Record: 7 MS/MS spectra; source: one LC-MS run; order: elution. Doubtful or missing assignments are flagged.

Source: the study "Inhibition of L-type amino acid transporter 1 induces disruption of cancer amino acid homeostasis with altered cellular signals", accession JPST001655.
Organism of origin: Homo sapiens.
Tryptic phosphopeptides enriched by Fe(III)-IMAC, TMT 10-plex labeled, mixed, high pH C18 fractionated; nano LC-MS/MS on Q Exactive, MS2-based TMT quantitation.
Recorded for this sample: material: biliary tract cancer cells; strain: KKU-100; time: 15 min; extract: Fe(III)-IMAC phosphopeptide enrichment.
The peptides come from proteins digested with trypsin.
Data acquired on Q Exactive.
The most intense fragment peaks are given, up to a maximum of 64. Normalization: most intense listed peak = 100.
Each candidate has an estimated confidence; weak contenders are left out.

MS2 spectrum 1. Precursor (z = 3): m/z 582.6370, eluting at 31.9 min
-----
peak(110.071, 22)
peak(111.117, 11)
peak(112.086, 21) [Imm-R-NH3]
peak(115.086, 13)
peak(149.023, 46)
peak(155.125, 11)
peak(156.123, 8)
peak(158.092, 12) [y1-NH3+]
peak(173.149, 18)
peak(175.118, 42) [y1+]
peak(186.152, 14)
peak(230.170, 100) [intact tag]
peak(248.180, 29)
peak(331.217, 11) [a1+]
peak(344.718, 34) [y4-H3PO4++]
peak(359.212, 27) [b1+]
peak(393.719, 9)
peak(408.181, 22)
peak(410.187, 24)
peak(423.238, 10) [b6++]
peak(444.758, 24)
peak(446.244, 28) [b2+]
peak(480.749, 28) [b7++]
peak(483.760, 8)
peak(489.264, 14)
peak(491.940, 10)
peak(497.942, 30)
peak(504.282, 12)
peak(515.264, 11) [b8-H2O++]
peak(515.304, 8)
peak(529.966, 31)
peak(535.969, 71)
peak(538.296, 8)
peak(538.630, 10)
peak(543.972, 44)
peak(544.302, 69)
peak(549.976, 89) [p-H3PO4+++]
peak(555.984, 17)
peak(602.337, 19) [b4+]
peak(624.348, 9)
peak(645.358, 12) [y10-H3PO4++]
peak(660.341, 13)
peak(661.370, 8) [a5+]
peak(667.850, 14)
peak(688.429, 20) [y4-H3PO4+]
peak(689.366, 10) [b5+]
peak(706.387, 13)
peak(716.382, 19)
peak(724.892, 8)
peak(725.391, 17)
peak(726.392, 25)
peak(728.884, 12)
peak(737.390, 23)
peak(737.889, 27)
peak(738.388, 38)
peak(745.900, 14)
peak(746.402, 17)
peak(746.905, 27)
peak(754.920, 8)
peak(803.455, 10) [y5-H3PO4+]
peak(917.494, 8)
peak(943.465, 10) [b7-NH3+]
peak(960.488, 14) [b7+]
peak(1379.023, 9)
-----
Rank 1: [+229.1629]-ESVGSRDSS[+79.9663]K[+229.1629]R - tentative; [+229.1629]-ESVGSRDS[+79.9663]SK[+229.1629]R - tentative
Observed mass: 1744.889 Da

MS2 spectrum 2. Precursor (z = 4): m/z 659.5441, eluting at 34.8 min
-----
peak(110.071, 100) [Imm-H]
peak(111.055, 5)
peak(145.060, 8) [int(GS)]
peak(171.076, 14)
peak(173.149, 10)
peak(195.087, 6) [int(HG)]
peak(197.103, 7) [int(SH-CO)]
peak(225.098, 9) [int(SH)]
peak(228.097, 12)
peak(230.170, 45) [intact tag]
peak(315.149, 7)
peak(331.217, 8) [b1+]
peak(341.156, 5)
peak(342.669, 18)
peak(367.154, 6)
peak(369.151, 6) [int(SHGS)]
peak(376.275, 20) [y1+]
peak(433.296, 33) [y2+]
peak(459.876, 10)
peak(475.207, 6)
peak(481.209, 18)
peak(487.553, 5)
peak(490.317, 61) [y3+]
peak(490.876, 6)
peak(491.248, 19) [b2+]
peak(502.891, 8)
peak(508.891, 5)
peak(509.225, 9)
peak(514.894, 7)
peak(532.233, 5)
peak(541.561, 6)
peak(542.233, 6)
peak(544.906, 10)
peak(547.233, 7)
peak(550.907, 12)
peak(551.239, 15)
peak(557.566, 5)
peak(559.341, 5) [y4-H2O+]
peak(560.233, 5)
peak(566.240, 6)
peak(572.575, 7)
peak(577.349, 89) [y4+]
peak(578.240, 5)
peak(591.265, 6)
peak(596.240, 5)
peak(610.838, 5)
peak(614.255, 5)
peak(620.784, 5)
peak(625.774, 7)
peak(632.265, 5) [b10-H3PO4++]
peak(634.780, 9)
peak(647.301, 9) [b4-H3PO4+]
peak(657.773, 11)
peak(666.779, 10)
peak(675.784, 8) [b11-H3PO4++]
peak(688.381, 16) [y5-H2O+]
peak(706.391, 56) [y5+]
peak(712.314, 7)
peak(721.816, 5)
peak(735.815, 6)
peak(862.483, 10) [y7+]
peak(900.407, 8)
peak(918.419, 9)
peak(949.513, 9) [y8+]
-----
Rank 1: [+229.1629]-TC[+57.0215]S[+79.9663]SM[+15.9949]TSHGSSHTSGVESGGK[+229.1629] - speculative; [+229.1629]-TC[+57.0215]SS[+79.9663]M[+15.9949]TSHGSSHTSGVESGGK[+229.1629] - speculative; [+229.1629]-TC[+57.0215]SSM[+15.9949]TS[+79.9663]HGSSHTSGVESGGK[+229.1629] - speculative; [+229.1629]-TC[+57.0215]SSM[+15.9949]T[+79.9663]SHGSSHTSGVESGGK[+229.1629] - speculative
Observed mass: 2634.147 Da

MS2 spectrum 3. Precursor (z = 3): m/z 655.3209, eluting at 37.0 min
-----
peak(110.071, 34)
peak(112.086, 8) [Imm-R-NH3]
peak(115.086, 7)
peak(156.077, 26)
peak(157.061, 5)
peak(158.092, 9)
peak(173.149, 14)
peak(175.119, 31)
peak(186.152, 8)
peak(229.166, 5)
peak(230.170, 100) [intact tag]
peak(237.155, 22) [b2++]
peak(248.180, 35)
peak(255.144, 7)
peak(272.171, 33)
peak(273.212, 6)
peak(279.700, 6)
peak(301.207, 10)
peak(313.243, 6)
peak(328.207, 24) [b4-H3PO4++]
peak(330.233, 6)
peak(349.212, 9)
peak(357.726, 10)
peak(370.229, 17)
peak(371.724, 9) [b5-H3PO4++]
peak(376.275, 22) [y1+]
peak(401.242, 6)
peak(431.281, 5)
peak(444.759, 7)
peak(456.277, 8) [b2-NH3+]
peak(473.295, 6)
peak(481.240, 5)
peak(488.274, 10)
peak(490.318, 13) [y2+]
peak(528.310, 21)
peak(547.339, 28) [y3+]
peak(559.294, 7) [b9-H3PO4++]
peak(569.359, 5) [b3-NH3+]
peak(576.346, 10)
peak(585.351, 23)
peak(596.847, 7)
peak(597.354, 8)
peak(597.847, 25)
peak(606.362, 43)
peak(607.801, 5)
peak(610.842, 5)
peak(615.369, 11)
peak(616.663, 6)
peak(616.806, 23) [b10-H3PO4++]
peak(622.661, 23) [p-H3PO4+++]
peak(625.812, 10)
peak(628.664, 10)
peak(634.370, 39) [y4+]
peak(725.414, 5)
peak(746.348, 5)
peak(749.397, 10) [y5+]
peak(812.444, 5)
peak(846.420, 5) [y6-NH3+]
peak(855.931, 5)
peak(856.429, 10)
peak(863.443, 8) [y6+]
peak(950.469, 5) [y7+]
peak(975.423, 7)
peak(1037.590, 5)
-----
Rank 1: [+229.1629]-SRLS[+79.9663]SSSSNDSGNK[+229.1629] - good
Explained intensity: 40%; Bond coverage: 8 of 13; Observed mass: 1962.941 Da; Order not fixed by the main ion series: S1-R2, L3-S7

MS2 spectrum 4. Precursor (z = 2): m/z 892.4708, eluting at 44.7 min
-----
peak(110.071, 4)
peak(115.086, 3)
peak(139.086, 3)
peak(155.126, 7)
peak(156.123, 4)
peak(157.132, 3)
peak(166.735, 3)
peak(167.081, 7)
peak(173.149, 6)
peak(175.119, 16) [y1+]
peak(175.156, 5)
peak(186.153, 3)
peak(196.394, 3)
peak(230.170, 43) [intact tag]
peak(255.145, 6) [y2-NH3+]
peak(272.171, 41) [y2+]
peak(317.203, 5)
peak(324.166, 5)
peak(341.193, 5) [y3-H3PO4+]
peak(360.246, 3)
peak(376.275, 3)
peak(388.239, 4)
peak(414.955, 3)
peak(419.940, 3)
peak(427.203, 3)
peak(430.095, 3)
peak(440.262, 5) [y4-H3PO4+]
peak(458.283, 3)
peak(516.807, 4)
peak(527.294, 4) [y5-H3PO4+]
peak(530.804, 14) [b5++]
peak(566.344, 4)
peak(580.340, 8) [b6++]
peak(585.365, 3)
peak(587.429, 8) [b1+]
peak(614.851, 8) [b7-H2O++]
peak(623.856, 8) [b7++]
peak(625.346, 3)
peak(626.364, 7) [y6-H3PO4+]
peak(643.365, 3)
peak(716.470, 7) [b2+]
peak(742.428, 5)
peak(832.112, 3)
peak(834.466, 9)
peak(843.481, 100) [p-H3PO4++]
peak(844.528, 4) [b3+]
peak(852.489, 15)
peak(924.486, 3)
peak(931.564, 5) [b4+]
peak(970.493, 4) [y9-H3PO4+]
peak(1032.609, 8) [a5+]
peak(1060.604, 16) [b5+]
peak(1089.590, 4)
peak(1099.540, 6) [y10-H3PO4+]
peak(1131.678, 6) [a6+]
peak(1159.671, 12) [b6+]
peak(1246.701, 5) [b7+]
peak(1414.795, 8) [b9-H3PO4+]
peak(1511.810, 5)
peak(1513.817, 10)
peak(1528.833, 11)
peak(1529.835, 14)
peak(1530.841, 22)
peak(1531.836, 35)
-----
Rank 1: [+229.1629]-K[+229.1629]EQSEVSVS[+79.9663]PR - firm
Explained intensity: 60%; Bond coverage: 9 of 10; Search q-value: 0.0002; Observed mass: 1782.927 Da; Order not fixed by the main ion series: V8-S9

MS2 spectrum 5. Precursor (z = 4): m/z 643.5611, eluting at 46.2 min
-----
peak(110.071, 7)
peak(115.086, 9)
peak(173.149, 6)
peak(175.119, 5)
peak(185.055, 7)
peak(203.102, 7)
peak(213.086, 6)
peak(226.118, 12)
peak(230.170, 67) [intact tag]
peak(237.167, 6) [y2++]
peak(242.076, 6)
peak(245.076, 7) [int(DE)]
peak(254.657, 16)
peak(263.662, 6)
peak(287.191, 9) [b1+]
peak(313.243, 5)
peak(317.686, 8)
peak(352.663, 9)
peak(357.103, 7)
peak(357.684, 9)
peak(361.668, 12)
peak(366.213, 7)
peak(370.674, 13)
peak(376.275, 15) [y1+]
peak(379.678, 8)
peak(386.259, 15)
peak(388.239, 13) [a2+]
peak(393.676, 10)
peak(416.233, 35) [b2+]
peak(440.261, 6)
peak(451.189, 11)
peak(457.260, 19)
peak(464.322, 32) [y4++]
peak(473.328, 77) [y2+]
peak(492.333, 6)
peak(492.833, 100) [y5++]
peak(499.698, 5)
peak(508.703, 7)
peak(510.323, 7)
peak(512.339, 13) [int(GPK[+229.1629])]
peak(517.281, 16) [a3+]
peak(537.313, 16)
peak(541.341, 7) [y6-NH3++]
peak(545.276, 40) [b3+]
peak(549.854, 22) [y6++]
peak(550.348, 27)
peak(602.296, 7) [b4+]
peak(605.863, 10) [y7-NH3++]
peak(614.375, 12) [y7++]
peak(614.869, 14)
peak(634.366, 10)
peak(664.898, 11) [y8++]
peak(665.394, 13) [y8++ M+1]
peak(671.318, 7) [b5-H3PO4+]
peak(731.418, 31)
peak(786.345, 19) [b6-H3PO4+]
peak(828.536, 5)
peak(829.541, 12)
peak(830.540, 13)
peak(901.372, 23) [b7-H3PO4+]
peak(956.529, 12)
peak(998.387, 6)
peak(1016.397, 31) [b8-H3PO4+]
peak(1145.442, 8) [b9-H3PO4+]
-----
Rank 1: [+229.1629]-GEEGS[+79.9663]DDDETENGPK[+229.1629]PK[+229.1629] - good
Explained intensity: 60%; Bond coverage: 11 of 16; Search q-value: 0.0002; Observed mass: 2570.215 Da; Order not fixed by the main ion series: S5-E9, P14-K15

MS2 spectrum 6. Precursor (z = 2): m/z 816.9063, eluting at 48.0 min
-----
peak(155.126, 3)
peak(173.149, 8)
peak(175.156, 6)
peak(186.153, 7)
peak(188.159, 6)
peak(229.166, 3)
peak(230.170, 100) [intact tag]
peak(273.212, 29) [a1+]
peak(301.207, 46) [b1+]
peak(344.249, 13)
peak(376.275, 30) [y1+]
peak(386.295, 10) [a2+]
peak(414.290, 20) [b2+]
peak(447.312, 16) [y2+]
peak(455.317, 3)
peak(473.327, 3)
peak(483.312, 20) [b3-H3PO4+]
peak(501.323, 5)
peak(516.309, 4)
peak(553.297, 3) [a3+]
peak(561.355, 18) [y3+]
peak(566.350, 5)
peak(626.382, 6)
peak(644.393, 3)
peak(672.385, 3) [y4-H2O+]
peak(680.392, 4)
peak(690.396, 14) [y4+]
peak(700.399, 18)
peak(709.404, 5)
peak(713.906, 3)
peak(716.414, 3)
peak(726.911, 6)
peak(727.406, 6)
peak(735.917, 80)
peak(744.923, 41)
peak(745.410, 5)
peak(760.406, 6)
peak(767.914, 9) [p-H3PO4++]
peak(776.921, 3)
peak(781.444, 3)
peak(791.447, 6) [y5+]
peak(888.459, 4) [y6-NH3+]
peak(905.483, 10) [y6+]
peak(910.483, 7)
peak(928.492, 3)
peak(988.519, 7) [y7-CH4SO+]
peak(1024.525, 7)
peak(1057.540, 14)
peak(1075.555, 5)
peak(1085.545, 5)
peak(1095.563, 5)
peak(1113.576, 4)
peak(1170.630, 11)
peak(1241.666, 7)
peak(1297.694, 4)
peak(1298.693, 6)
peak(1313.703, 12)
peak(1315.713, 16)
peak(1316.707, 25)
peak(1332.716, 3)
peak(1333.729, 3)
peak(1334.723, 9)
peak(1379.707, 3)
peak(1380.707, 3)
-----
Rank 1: [+229.1629]-ALS[+79.9663]M[+15.9949]NTENAK[+229.1629] - firm
Explained intensity: 46%; Bond coverage: 8 of 9; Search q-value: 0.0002; Observed mass: 1631.798 Da; Order not fixed by the main ion series: S3-M4

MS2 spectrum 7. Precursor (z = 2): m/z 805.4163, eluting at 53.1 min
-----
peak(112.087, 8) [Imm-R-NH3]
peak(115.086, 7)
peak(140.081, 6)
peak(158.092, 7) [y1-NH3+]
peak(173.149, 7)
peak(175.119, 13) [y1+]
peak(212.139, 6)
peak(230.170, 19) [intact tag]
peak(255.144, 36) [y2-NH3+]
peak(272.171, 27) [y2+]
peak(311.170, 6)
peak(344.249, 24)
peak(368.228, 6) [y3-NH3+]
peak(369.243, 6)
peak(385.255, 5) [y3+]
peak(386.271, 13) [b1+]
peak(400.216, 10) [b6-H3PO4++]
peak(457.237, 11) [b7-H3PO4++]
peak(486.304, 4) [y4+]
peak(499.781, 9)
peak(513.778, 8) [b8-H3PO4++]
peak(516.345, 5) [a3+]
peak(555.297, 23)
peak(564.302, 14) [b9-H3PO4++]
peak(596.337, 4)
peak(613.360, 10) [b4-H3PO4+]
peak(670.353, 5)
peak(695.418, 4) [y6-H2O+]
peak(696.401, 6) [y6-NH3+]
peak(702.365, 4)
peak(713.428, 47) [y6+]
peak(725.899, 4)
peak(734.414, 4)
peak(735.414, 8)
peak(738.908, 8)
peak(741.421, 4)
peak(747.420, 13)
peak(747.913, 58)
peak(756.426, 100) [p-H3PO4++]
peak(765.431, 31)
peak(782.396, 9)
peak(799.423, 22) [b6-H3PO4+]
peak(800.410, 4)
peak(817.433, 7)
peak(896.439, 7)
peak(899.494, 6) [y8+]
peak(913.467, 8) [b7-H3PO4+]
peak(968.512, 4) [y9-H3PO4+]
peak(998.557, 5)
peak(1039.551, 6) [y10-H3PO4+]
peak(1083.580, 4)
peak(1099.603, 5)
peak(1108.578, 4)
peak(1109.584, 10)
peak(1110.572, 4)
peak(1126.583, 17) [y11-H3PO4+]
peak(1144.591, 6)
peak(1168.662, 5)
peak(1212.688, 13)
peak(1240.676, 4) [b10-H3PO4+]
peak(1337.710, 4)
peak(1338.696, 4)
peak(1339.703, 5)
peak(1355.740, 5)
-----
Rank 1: [+229.1629]-RSAS[+79.9663]ADNLTLPR - firm
Explained intensity: 56%; Bond coverage: 7 of 11; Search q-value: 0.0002; Observed mass: 1608.818 Da; Order not fixed by the main ion series: S2-S4, A5-D6, N7-L8